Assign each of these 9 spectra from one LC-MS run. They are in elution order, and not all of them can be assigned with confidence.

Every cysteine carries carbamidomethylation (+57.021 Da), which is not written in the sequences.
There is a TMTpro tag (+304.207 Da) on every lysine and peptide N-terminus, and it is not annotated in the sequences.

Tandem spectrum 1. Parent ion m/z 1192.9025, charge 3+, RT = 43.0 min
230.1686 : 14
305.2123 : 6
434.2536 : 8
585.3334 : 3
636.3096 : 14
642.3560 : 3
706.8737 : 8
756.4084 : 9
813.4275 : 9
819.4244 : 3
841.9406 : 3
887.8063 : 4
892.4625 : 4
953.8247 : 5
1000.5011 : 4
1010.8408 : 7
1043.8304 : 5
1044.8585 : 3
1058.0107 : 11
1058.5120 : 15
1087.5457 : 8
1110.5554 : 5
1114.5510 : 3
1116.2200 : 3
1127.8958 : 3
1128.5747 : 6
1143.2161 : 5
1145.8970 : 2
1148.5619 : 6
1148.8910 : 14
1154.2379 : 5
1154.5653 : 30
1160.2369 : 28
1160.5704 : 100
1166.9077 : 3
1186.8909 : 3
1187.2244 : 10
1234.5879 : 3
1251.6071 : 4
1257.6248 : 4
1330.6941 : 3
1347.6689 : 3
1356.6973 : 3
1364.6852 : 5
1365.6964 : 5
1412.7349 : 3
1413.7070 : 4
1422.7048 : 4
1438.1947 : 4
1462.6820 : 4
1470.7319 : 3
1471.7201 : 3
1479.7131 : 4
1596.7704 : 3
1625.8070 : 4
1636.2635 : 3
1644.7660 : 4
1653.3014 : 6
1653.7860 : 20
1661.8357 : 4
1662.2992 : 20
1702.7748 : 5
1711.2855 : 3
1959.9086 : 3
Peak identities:
y10 1462.68
b1 +E 434.25
b3 +SD 636.31
b5^2 +TK 585.33
b6^2 +N 642.36
b7 +E 1412.73
b7^2 706.87
b8^2 +V 756.41
b9^2 +N 813.43
b10^2 +G 841.94
b11^2 +T 892.46
b13^2 +SE 1000.50
b14^2 +D 1058.01
b15^2 +I 1114.55
b16^2 +K 1330.69
y9-H3PO4 1251.61
y10-H3PO4 1364.69
y11-H3PO4 1479.71
b17-NH3^2 1365.70
p-H3PO4^3 1160.24
p-H2O^3 1186.89
p-NH3^3 1187.22
intact tag 305.21
b14^2 13C 1058.51
p-H3PO4^3 13C 1160.57
Ranked matches: {"ESDTKNEVNGTSEDIKSEGDTQS[Phospho]N": "toss-up", "ESDTKNEVNGTSEDIKS[Phospho]EGDTQSN": "long shot", "ESDTKNEVNGTSEDIKSEGDT[Phospho]QSN": "long shot"}
Neutral mass: 3575.686 Da

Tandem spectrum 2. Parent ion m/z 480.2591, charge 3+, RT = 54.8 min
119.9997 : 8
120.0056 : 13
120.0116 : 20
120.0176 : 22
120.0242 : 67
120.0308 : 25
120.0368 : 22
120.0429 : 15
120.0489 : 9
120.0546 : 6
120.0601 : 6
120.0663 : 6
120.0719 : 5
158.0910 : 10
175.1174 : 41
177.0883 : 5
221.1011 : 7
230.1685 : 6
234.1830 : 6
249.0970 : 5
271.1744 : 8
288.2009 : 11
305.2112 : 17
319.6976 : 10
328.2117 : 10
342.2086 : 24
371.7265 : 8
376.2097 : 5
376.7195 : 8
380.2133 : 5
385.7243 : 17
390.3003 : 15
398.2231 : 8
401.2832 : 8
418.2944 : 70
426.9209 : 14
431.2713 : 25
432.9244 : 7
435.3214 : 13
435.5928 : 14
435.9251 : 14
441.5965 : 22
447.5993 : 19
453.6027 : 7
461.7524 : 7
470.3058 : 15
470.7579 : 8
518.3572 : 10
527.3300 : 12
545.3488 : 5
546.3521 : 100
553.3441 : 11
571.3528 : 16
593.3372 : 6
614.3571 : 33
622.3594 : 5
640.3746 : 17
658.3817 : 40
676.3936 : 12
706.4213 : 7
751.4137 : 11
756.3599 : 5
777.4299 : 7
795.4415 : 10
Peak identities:
y1 +R 175.12
y2 +L 288.20
y3 +I 401.28
y6 +STS[Phospho] 756.36
b1 +L 418.29
b2 +Q 546.35
b3^2 +H 342.21
b4^2 +S 385.72
y1-NH3 158.09
y2-NH3 271.17
y4-H3PO4 470.31
y5-H3PO4 571.35
y6-H3PO4 658.38
y7-H3PO4 795.44
y7-H3PO4^2 398.22
b4-H2O^2 376.72
b6-H3PO4^2 470.76
a1 390.30
a2 518.36
p-H3PO4^3 447.60
intact tag 305.21
Ranked matches: {"LQHSTS[Phospho]ILR": "very likely"}
Molecular formula: C53[13C]7H105N16[15N]2O20P
Theoretical neutral mass: 1437.7666 Da
Error: -7.7 ppm
Neutral mass: 1437.755 Da
Residues the ladder does not order: T5-S6

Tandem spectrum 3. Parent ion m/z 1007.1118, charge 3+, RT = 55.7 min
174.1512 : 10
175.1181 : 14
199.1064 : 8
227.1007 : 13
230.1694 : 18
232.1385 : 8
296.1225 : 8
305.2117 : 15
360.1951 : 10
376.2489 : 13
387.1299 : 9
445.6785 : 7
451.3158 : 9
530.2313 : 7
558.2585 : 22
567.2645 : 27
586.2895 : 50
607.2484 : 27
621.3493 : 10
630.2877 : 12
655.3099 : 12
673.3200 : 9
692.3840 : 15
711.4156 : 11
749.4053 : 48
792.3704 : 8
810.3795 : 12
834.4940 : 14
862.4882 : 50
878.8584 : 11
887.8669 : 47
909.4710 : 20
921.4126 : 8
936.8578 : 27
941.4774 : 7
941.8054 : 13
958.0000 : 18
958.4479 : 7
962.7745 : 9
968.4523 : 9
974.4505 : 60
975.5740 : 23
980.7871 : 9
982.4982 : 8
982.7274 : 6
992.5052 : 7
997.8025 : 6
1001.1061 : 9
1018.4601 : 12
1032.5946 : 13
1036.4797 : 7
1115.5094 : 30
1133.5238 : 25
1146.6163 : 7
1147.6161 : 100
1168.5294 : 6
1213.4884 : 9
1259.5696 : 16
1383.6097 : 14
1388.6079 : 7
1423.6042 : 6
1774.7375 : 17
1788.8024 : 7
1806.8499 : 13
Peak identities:
y1 +R 175.12
y2 +G 232.14
y3 +Q 360.20
y5 +PE 586.29
y6 +S 673.32
y7 +H 810.38
y9 +PE 1036.48
y10 +P 1133.52
y10^2 567.26
y16^2 936.86
b1 +A 376.25
b4 +TGS 621.35
b5 +A 692.38
b6 +G 749.41
b7 +L 862.49
b8 +L 975.57
b9 +G 1032.59
b10 +D 1147.62
y6-H2O 655.31
y7-H2O 792.37
y8-H2O 921.41
y9-H2O 1018.46
y10-H2O 1115.51
y10-H2O^2 558.26
y12-H3PO4 1259.57
y12-H3PO4^2 630.29
y13-H3PO4 1388.61
y16-H3PO4 1774.74
y16-H3PO4^2 887.87
b21-H3PO4^2 1168.53
a7 834.49
p-H3PO4^3 974.45
p-H2O^3 1001.11
PE-CO internal 199.11
PE internal 227.10
PEC internal 387.13
intact tag 305.21
Ranked matches: {"ATGSAGLLGDPECEGS[Phospho]PPEHSPEQGR": "toss-up", "ATGSAGLLGDPECEGSPPEHS[Phospho]PEQGR": "toss-up"}
Taxon: Homo sapiens
Neutral mass: 3018.314 Da

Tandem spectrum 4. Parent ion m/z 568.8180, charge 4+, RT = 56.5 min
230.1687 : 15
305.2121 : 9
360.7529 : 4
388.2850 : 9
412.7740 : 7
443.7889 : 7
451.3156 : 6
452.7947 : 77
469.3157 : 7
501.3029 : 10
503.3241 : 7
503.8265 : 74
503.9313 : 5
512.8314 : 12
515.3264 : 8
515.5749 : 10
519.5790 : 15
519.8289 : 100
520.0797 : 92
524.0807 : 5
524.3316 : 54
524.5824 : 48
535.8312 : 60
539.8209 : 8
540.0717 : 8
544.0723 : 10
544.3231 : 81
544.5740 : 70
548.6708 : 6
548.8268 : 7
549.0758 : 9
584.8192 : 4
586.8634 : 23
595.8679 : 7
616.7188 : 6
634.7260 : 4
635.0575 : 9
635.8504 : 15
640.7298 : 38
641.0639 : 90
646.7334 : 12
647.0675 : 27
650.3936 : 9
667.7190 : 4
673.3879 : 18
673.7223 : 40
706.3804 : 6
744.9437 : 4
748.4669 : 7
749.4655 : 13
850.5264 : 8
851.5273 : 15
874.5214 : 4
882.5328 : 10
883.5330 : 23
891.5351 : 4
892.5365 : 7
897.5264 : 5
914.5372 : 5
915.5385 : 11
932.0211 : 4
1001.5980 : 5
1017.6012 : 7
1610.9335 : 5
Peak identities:
y1 +K 451.32
y3^2 +LR 360.75
y5^2 +PS 452.79
y7^2 +PS[Phospho] 584.82
b2^2 +SK 412.77
b3^2 +L 469.32
y5-H2O^2 443.79
y7-H3PO4^2 535.83
b4-H3PO4^2 503.83
b6-H3PO4^2 635.85
p-H3PO4^4 544.32
intact tag 305.21
p-H3PO4^4 13C 544.57
Ranked matches: {"SKLS[Phospho]PS[Phospho]PSLRK": "very likely"}
Molecular formula: C76[13C]21H171N19[15N]6O31P2
Theoretical neutral mass: 2271.2575 Da
Error: -6.4 ppm
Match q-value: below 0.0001
Neutral mass: 2271.243 Da
Residues the ladder does not order: S1-K2, P5-S6, P7-S8, L9-R10

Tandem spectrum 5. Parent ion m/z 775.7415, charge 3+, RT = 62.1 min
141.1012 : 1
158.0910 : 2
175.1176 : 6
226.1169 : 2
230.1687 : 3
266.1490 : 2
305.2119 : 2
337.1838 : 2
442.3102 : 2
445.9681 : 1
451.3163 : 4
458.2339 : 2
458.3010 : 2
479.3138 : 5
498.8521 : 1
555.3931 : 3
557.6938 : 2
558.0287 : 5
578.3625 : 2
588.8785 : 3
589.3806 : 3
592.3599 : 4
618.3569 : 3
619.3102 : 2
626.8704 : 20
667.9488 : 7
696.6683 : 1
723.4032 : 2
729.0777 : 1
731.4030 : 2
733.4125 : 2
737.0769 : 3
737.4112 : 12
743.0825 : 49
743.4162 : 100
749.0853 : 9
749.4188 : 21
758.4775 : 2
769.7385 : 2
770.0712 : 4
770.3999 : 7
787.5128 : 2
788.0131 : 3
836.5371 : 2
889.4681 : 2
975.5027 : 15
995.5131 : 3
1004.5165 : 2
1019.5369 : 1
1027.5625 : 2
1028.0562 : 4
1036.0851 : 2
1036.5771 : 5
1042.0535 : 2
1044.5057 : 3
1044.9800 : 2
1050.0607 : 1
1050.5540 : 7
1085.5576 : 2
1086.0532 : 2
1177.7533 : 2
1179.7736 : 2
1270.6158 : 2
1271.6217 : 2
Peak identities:
y1 +R 175.12
y9 975.50
b6^2 479.31
b8^2 +PE 592.36
y1-NH3 158.09
y5-H2O^2 266.15
y7-H2O 731.40
y12-H3PO4 1270.62
y14-H3PO4^2 770.40
b9-H3PO4^2 626.87
p-H3PO4^3 743.08
p-H2O^3 769.74
p-NH3^3 770.07
intact tag 305.21
p-H3PO4^3 13C 743.42
y12-H3PO4 13C 1271.62
Ranked matches: {"RLGGLRPES[Phospho]PESLTSVSR": "very likely"}
Molecular formula: C89[13C]7H167N28[15N]2O34P
Theoretical neutral mass: 2324.2174 Da
Error: -6.3 ppm
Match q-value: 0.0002
Taxon: Homo sapiens
Neutral mass: 2324.203 Da
Residues the ladder does not order: R1-R6, P7-E8, P10-S17

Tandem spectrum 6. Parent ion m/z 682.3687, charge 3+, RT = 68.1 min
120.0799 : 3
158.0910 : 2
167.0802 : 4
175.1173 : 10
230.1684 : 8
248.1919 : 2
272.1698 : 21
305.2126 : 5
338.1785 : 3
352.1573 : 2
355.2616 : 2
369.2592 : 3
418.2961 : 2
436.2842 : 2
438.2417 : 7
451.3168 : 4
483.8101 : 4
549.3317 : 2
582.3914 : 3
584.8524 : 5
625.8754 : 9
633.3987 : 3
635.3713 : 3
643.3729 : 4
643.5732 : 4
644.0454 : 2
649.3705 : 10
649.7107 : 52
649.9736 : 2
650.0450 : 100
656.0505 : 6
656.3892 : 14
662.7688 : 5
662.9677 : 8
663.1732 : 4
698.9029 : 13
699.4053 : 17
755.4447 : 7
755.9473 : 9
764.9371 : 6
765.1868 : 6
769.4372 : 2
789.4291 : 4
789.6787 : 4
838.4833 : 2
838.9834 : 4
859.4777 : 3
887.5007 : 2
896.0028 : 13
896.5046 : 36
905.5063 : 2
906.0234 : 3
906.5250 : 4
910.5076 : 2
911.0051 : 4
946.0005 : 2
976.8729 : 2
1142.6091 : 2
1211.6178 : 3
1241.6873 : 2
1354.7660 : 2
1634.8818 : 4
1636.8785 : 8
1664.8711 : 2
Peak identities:
y1 +R 175.12
y2 +P 272.17
b1^2 +K 369.26
b3^2 +TQ 483.81
b4^2 +M 549.33
b5^2 +A 584.85
b6^2 +E 649.37
b7^2 +V 698.90
b8^2 +L 755.44
y1-NH3 158.09
y4-H3PO4 438.24
b10-H3PO4^2 838.48
p-H3PO4^3 649.71
intact tag 305.21
p-H3PO4^3 13C 650.05
b7^2 13C 699.41
b8^2 13C 755.95
b10-H3PO4^2 13C 838.98
Ranked matches: {"KTQMAEVLPS[Phospho]PR": "near certain"}
Molecular formula: C74[13C]14H152N19[15N]4O27PS
Theoretical neutral mass: 2044.1037 Da
Error: -9.5 ppm
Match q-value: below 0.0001
Taxon: Homo sapiens
Neutral mass: 2044.084 Da
Residues the ladder does not order: T2-Q3, P9-S10

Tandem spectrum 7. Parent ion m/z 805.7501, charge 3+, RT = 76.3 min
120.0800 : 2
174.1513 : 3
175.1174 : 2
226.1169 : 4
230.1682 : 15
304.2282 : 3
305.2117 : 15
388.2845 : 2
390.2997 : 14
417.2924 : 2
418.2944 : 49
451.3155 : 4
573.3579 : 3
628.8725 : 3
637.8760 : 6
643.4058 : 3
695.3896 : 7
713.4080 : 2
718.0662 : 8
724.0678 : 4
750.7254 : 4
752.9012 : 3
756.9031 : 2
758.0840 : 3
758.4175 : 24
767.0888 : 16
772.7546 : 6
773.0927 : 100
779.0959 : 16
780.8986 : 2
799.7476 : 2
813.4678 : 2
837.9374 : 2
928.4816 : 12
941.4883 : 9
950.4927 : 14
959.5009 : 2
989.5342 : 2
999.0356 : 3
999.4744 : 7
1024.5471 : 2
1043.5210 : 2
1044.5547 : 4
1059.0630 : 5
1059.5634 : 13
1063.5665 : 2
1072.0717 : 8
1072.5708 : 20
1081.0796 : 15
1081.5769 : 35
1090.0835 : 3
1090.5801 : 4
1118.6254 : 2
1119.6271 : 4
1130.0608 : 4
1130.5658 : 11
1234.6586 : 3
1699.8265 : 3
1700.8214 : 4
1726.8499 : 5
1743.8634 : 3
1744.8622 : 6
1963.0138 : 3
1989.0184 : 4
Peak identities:
y3 +KDF 713.41
y4^2 +K 573.36
y5^2 +E 637.88
y6^2 +D 695.39
y7^2 +D 752.90
y11^2 999.47
b1 +L 418.29
b3 +PQ 643.41
y5-H2O^2 628.87
y9-H3PO4^2 837.94
y11-H3PO4^2 950.49
b5-H3PO4 813.47
b7-H3PO4 1043.52
b10-H2O^2 1059.06
b10-NH3^2 1059.56
a1 390.30
p-H3PO4^3 773.09
p-H2O^3 799.75
PQ internal 226.12
Imm-F 120.08
intact tag 305.21
Ranked matches: {"LPQTS[Phospho]DDEKKDF": "likely", "LPQT[Phospho]SDDEKKDF": "long shot"}
Taxon: Homo sapiens
Neutral mass: 2414.228 Da

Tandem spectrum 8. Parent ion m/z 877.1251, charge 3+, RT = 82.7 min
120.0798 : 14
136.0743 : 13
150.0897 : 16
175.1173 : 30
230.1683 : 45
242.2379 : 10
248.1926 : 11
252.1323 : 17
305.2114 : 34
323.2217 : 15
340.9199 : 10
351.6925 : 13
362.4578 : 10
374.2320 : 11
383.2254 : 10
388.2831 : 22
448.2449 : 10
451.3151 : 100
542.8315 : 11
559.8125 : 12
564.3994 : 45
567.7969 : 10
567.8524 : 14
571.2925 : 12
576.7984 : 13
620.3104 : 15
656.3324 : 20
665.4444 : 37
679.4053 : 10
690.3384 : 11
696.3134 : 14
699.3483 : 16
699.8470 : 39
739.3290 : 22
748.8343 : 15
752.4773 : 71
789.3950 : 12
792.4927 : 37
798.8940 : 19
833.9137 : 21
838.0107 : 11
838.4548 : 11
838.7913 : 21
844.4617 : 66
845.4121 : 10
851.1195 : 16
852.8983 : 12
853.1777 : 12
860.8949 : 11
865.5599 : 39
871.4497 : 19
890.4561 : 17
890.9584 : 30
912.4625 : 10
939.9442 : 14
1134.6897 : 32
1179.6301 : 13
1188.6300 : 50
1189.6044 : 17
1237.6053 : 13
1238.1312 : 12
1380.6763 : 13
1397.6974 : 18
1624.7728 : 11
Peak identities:
y1 +K 451.32
y2 +L 564.40
y3 +T 665.44
y4 +S 752.48
y5 +L 865.56
y8 +PTA 1134.69
y8^2 567.85
b4-H3PO4^2 351.69
b8-H3PO4^2 576.80
b9-H3PO4^2 620.31
b10-NH3^2 696.31
b11-H3PO4 1397.70
b11-H3PO4^2 699.35
b11-H2O^2 739.33
b14-H3PO4^2 833.91
b15-H3PO4^2 890.46
p-H3PO4^3 844.46
p-NH3^3 871.45
PTAL internal 383.23
Imm-Y 136.07
intact tag 305.21
b15-H3PO4^2 13C 890.96
Ranked matches: {"S[Phospho]GRDYSTVSASPTALSTLK": "likely", "SGRDYS[Phospho]TVSASPTALSTLK": "long shot", "SGRDYST[Phospho]VSASPTALSTLK": "long shot"}
Taxon: Homo sapiens
Neutral mass: 2628.353 Da

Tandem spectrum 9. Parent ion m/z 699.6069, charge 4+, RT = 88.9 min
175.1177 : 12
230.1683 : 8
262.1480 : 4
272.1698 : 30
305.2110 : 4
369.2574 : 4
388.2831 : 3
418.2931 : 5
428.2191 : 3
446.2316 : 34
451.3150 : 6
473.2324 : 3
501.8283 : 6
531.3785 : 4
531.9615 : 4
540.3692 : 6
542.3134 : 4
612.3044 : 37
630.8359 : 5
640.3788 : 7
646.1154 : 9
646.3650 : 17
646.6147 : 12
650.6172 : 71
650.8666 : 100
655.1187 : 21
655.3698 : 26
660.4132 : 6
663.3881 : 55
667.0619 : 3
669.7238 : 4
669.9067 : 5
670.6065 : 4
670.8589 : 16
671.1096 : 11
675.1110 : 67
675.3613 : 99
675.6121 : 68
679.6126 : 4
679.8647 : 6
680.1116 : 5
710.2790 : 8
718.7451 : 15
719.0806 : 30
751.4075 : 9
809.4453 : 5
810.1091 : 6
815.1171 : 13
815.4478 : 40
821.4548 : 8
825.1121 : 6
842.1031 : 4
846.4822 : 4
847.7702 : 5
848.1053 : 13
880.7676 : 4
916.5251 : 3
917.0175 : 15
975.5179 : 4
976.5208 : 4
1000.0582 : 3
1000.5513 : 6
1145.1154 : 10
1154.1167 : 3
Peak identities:
y1 +R 175.12
y2 +S 262.15
y4 +PS 446.23
y6 +PS[Phospho] 710.28
b1 +L 418.29
b2 +L 531.38
b3 +E 660.41
b5 +GE 846.48
b6 +E 975.52
b8^2 +ER 630.84
b11^3 +LKL 640.38
y4-H2O 428.22
y6-H3PO4 612.30
p-H3PO4^4 675.11
intact tag 305.21
p-H3PO4^4 13C 675.36
p-H3PO4^4 13C2 675.61
Ranked matches: {"LLEGEEERLKLS[Phospho]PS[Phospho]PSSR": "near certain"}
Molecular formula: C102[13C]14H199N27[15N]4O43P2
Theoretical neutral mass: 2794.4164 Da
Error: -6.4 ppm
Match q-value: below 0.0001
Neutral mass: 2794.398 Da
Residues the ladder does not order: G4-E5, E7-R8, L9-L11, P13-S14, P15-S16

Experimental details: Species listed for the study: Homo sapiens and Bos taurus. The study develops a post-labelling treatment to reverse over-labelling of serine, threonine and tyrosine residues by NHS-ester isobaric (TMT) reagents, aiming to improve identification and quantitation. A BSA/casein digest was treated with methanol, ammonium hydroxide, hydroxylamine or methylamine, and TMTpro-labelled Expi293 human cell peptides were quenched with Tris, hydroxylamine or methylamine, then pooled and phospho-enriched to test compatibility with phosphopeptides. Tryptic digests labelled with TMTpro, quenched/treated with Tris, hydroxylamine or methylamine (or methanol, ammonium hydroxide for protein mix, 3 h); channels pooled and phosphopeptides enriched with magnetic Zr IMAC beads; LC-MS/MS on Orbitrap Ascend. Sample conditions: strain: Expi293; material: cell line tryptic peptides; treatment: pooled quench conditions; extract: phosphopeptide enriched (Zr IMAC); pooled channels: Tris, hydroxylamine, methylamine quench. Enzyme: trypsin. MS instrument: Orbitrap Ascend | fragmentation: HCD.